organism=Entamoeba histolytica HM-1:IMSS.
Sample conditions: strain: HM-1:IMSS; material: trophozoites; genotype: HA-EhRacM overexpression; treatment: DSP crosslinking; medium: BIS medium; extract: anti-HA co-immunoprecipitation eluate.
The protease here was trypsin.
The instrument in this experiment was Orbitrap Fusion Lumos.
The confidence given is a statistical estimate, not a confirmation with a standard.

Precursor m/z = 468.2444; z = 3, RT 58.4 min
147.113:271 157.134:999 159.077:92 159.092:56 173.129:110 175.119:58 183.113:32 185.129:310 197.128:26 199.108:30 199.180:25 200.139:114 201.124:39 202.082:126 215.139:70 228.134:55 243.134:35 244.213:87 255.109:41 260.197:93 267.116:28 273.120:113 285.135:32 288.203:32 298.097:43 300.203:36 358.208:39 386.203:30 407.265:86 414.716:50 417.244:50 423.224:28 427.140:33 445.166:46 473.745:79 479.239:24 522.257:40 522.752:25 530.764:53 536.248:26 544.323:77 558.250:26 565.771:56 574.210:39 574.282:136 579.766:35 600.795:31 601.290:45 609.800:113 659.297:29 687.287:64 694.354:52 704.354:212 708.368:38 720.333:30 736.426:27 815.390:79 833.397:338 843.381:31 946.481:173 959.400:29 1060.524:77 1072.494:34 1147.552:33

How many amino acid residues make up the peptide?
Residue count: 12.

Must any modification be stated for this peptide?
Yes, it is modified: carbamidomethylation on C8.

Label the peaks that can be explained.
147.11 -> y_1, 260.20 -> y_2, 407.27 -> y_3, 544.32 -> y_4, 704.35 -> y_5, 833.40 -> y_6, 946.48 -> y_7, 473.75 -> y_7++, 1060.52 -> y_8, 530.76 -> y_8++, 1147.55 -> y_9, 574.28 -> y_9++, 609.80 -> y_10++, 185.13 -> b_2, 815.39 -> y_6-H2O, 522.26 -> y_8-NH3++, 565.77 -> y_9-NH3++, 600.80 -> y_10-H2O++, 601.29 -> y_10-NH3++, 157.13 -> a_2, 159.08 -> internal-AS, 200.14 -> internal-NL-CO, 202.08 -> internal-SN, 215.14 -> internal-LE-CO, 228.13 -> internal-NL, 243.13 -> internal-LE, 255.11 -> internal-ASN-H2O, 273.12 -> internal-ASN, 285.14 -> internal-HF, 298.10 -> internal-C[Carbamidomethyl]H, 386.20 -> internal-LASN, 427.14 -> internal-EC[Carbamidomethyl]H, 445.17 -> internal-C[Carbamidomethyl]HF, 558.25 -> internal-C[Carbamidomethyl]HFL, 574.21 -> internal-EC[Carbamidomethyl]HF

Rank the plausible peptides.
ALASNLEC[Carbamidomethyl]HFLK
Assignment confidence: firm, 99%

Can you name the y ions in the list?
y1, y2, y3, y4, y5, y6, y7, y8, y9 and y10.

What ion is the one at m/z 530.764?
You are looking at y_8++ at m/z 530.764, which corresponds to the last 8 residues (NLECHFLK), charge 2+.

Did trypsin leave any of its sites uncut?
No missed sites.